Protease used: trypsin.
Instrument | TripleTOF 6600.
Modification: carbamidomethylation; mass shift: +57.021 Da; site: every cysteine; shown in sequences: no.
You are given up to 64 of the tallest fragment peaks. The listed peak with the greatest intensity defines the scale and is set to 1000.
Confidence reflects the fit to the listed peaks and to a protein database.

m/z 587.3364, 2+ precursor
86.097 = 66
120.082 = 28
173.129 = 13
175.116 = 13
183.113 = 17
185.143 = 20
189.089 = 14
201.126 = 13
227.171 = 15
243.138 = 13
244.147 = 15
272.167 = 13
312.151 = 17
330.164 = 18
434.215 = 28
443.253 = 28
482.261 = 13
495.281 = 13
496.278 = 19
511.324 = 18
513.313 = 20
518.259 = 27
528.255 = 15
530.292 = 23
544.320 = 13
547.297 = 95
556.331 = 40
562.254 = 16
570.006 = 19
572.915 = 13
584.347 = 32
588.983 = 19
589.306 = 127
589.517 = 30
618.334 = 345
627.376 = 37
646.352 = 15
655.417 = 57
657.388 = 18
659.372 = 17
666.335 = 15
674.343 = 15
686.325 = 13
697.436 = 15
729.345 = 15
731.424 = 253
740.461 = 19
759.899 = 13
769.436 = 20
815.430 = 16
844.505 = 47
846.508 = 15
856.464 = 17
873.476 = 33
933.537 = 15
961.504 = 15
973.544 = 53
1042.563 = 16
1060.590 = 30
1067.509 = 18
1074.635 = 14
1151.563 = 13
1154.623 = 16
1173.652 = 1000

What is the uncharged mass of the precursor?
The calculation (m/z − 1.00728) × 2 returns 1172.658 Da.

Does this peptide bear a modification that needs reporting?
The answer is no.

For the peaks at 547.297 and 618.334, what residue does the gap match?
With a residue mass of 71.037, alanine (A) matches the gap of 71.037.

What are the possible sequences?
LSELLALCVR (secure)

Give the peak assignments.
618.334 → y5+
731.424 → y6+
547.297 → y4+
86.097 → imm(L/I)
973.544 → y8+
844.505 → y7+
556.331 → b5+
627.376 → b6+
1060.590 → y9+
443.253 → b4+
434.215 → y3+
740.461 → b7+
330.164 → b3+
183.113 → b2-H2O+
312.151 → b3-H2O+
1042.563 → y9-H2O+
173.129 → a2+
175.116 → y1+
201.126 → b2+